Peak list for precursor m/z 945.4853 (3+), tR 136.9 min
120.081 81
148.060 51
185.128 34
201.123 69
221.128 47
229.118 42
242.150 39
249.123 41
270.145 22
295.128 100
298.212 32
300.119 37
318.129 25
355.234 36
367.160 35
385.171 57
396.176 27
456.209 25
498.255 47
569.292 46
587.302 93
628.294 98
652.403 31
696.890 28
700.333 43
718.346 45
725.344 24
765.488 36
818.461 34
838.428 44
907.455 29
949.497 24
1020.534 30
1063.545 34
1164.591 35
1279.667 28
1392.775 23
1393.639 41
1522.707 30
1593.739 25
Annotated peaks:
mz,ion
120.081,imm F
148.060,y1
185.128,internal IA
201.123,a2
221.128,internal TF-CO
229.118,b2
242.150,internal LQ
249.123,internal TF
295.128,y2
300.119,internal SET-H2O
318.129,internal SET
355.234,internal ILQ
385.171,b4-H2O
396.176,y3
498.255,b5-H2O
569.292,b6-H2O
587.302,b6
628.294,internal PVTSNE
652.403,internal PISILQ
700.333,b7-H2O
718.346,b7
725.344,y6
838.428,y7
1279.667,y11
1392.775,y12
Candidate: DLSSIAMPVTSNEPISILQLISETFE
Match confidence: highly likely
PTMs: none
Theoretical neutral mass: 2833.4307 Da
Precursor mass error: +1.2 ppm
Matched intensity: 72%
Bond coverage: 10 of 25
Source protein: Oxysterol-binding protein homolog 3 (OSH3, P38713)
Organism: Saccharomyces cerevisiae
Peptide ends: one end was not made by the enzyme

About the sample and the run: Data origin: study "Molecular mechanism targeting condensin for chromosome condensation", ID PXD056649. The origin of the sample is Saccharomyces cerevisiae. Sample conditions: material: recombinant full-length Sgo1 with condensin holo-complex; treatment: BS3 crosslinking; extract: gel band, GluC then trypsin digest. Digest: trypsin. Spectra from Orbitrap Fusion Lumos.